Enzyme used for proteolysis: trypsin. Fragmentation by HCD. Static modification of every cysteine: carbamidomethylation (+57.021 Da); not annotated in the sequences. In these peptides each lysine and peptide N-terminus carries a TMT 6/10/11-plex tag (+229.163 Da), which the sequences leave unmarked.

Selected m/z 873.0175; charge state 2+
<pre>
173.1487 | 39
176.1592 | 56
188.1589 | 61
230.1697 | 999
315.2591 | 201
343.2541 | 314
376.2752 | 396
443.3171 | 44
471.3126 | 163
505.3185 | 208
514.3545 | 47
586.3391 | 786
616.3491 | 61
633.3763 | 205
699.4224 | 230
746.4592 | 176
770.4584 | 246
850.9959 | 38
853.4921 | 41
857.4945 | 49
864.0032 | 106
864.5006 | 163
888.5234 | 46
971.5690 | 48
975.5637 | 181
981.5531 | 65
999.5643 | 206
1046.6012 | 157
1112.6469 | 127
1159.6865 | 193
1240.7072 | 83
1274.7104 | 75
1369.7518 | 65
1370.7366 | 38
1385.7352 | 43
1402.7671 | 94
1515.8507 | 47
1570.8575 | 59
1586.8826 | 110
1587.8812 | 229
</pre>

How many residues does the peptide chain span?
Residues: 11.

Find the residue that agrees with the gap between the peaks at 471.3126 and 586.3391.
The gap equals 115.0265 and corresponds to aspartate (D), which has a residue mass of 115.0269.

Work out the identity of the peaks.
- 376.28: y1
- 505.32: y2
- 633.38: y3
- 746.46: y4
- 975.56: y6
- 1046.60: y7
- 1159.69: y8
- 1274.71: y9
- 1402.77: y10
- 343.25: b1
- 471.31: b2
- 586.34: b3
- 699.42: b4
- 770.46: b5
- 999.56: b7
- 1112.65: b8
- 1240.71: b9
- 1369.75: b10
- 616.35: y3-NH3
- 857.49: y5-NH3
- 1385.74: y10-NH3
- 853.49: b6-H2O
- 981.55: b7-H2O
- 315.26: a1
- 443.32: a2
- 971.57: a7
- 864.00: prec-H2O++
- 864.50: prec-NH3++
- 230.17: tag ion

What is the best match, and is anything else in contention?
{"LQDLATQLQEK": "99%"}

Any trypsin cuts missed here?
No, none.

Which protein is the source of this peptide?
E3 ubiquitin-protein ligase BRE1B (RNF40, O75150, Homo sapiens), residues 240 to 250 (not unique: other genes encoding it, 1).